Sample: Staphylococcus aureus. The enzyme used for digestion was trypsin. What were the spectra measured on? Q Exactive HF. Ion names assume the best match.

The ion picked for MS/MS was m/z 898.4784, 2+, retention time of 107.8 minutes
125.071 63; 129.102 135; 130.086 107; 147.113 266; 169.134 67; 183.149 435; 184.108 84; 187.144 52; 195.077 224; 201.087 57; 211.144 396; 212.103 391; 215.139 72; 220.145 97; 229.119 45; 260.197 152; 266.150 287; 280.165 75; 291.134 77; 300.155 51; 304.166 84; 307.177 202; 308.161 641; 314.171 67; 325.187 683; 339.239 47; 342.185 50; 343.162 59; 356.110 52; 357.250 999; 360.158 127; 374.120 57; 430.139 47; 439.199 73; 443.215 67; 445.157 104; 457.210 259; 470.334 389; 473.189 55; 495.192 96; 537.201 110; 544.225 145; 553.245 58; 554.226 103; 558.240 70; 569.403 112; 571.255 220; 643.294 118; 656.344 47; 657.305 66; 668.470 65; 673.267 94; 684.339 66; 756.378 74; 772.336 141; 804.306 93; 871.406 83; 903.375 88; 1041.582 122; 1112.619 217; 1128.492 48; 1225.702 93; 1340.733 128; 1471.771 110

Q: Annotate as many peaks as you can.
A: y1-18 129.102, y1-17 130.086, y1 147.113, int PL-28 183.149, a2 184.108, b2-17 195.077, int AE 201.087, int PL 211.144, b2 212.103, int DI 229.119, y2 260.197, int DIA 300.155, b3-18 307.177, b3-17 308.161, int IAE 314.171, b3 325.187, y3-18 339.239, int PLM 342.185, int EED-18 356.110, y3 357.250, int LMD 360.158, int EED 374.120, b4-17 439.199, int IAEE 443.215, int AEED 445.157, int PLMD 457.210, y4 470.334, int EEDV 473.189, b5-18 553.245, b5-17 554.226, y5 569.403, b5 571.255, a6 656.344, y6 668.470, b6 684.339, y9 1041.582, y10 1112.619, b10 1128.492, y11 1225.702, y12 1340.733, y13 1471.771

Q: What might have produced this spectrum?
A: NPLMDIAEEDVVLPLK, probability 99%

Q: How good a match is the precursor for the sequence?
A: Error in ppm: -0.8 (calculated m/z 898.4791).

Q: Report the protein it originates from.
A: Stage 0 sporulation family protein (G0Y27_09125, A0A6G4Q4I4), residues 46 to 61; the same sequence is also encoded elsewhere (other genes: 7).